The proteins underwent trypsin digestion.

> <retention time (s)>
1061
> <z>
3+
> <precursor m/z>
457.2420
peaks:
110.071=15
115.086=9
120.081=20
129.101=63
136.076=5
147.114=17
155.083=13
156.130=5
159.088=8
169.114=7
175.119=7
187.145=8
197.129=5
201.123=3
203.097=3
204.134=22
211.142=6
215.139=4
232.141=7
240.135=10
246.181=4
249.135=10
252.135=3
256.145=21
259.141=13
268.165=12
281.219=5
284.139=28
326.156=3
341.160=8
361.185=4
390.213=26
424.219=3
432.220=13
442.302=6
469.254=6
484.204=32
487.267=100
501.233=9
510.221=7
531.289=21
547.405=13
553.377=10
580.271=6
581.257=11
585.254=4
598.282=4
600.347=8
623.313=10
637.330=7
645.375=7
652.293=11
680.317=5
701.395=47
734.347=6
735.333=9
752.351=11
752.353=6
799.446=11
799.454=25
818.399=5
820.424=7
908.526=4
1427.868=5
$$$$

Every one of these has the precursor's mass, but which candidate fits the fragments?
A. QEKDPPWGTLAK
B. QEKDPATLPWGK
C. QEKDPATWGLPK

Answer: B, QEKDPATLPWGK.

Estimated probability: 99%
Peak labels: 487.267 y4 | 129.101 y1-18 | 701.395 y6 | 484.204 b4-17 | 390.213 y3 | 204.134 y2 | 147.114 y1 | 652.293 b6-17 | 581.257 b5-17 | 501.233 b4 | 600.347 y5 | 341.160 int. PWG | 580.271 b5-18 | 469.254 y4-18 | 752.353 b7-18 | 598.282 b5 | 326.156 b6-18^2